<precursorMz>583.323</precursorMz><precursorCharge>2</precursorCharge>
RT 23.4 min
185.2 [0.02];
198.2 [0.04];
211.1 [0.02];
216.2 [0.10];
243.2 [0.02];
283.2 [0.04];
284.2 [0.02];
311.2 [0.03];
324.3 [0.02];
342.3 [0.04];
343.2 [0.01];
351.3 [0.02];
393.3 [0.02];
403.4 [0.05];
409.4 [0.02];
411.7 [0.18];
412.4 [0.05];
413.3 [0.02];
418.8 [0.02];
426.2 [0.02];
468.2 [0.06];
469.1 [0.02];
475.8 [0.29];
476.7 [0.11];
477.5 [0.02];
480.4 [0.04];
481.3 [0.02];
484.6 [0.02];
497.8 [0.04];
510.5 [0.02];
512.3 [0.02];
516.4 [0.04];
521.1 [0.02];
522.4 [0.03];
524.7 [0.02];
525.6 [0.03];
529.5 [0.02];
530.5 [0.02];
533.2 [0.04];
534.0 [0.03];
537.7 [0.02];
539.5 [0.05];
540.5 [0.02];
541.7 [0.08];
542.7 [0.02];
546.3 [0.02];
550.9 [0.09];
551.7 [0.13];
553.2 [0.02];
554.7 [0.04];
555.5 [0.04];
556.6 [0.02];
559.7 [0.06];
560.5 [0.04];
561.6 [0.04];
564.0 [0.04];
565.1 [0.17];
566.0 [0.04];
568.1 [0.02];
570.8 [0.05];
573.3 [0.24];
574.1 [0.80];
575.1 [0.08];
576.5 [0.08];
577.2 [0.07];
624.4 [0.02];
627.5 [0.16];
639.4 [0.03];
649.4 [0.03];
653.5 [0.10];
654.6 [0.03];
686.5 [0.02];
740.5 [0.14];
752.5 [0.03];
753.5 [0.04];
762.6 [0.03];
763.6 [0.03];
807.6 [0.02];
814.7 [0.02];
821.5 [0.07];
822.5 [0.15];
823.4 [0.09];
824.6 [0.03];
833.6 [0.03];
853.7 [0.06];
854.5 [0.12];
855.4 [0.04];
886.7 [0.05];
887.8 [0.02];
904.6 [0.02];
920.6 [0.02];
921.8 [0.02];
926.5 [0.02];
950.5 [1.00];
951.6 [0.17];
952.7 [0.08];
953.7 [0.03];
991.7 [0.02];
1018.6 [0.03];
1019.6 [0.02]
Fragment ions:
480.4 → y4
627.5 → y5 +F
740.5 → y6 +I
950.5 → y8 +PI
475.8 → y8²⁺
216.2 → b2 +SK
539.5 → b5 +PII
686.5 → b6 +F
920.6 → b8 +SM(ox)
198.2 → b2-H2O
522.4 → b5-NH3
574.1 → precursor-H2O²⁺
540.5 → b5+i
951.6 → y8+i
What it could be: {"SKPIIFSM(ox)AR": "low", "SKPLIFSM(ox)AR": "low", "SKPILFSM(ox)AR": "very low"}
Mass alone cannot separate the I and L versions.
Neutral mass: 1164.631 Da

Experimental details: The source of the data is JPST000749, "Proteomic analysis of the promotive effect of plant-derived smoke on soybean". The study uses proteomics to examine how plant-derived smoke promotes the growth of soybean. Sample conditions: organism: Glycine max (soybean). The peptides result from digestion with trypsin. Source instrument: LTQ Orbitrap. Fragment m/z values are accurate only to about 0.5.